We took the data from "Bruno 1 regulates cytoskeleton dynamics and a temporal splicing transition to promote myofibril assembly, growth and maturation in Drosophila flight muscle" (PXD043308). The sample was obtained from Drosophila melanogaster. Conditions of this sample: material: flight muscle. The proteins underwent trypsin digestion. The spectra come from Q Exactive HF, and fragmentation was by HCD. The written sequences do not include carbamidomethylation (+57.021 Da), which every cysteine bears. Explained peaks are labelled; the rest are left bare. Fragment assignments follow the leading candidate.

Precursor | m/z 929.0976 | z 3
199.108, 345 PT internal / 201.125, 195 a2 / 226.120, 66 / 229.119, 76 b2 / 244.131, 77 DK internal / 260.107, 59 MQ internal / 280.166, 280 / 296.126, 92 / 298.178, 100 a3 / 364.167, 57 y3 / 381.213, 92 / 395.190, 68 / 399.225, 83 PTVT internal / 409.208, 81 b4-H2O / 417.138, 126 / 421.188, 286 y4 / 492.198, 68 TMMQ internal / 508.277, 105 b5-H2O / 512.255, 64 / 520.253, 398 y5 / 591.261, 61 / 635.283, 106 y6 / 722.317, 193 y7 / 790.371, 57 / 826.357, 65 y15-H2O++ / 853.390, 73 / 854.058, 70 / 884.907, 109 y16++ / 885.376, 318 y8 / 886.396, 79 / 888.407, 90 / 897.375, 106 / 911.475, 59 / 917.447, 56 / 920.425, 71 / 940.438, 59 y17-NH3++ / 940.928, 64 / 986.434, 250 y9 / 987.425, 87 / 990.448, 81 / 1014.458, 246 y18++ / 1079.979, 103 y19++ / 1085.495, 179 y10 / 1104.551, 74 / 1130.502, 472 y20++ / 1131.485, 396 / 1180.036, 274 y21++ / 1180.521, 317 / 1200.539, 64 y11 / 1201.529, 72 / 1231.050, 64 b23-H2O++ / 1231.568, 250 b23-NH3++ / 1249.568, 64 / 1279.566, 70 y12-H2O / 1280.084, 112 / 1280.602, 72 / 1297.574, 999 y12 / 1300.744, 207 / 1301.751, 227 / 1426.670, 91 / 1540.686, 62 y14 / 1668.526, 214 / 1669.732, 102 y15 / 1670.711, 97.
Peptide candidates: {"IDPTVTMMQVEDKPDVTYSDVGGCK": "high"}
PTMs: only the fixed ones
Formula: C117H189N29O43S3
Precursor error: +1.9 ppm
Bonds covered: 18 of 24
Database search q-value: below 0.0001
From protein: 26S proteasome regulatory subunit 7 (Rpt1, Q7KMQ0)
Location: 157-181
Taxon: Drosophila melanogaster
Observed mass: 2784.271 Da
Residues the ladder does not order: I1-D2, P3-T4, M8-Q9, D12-K13, G23-K25